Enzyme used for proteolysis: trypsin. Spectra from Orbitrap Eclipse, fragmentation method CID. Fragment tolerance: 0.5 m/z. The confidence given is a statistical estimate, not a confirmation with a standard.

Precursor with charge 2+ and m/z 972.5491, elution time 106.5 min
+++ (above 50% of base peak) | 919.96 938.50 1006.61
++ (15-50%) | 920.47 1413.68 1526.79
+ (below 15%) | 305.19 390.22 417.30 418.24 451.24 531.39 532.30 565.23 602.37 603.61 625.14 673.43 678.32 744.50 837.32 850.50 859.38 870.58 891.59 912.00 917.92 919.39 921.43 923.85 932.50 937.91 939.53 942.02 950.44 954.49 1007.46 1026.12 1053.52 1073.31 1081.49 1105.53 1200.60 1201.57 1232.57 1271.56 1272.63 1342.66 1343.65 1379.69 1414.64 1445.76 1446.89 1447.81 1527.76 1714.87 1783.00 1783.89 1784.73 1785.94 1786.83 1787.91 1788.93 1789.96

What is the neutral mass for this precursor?
1943.084 Da [(m/z − 1.00728) × 2].

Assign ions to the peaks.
{"y(5)": 565.23, "y(6)": 678.32, "y(8)": 938.50, "y(9)": 1053.52, "y(10)": 1200.60, "y(11)": 1271.56, "y(12)": 1342.66, "y(13)": 1413.68, "y(14)": 1526.79, "b(1)": 418.24, "b(2)": 531.39, "b(3)": 602.37, "b(4)": 673.43, "b(5)": 744.50, "b(6)": 891.59, "b(7)": 1006.61, "b(10)": 1379.69, "y(8)-H2O": 920.47, "a(1)": 390.22, "b(2) 13C": 532.30, "y(8) 13C": 939.53, "b(7) 13C": 1007.46, "y(10) 13C": 1201.57, "y(11) 13C": 1272.63, "y(12) 13C": 1343.65, "y(13) 13C": 1414.64, "y(14) 13C": 1527.76}

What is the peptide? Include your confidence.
{"[TMTpro]-LIAAAFDPYLTAFAR": 0.99}

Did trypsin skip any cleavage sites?
None.

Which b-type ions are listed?
b1, b2, b3, b4, b5, b6, b7 and b10.

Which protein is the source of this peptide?
Penicillin amidase family protein (KY5_0496c, A0A291Q1Z8), residues 507 to 521.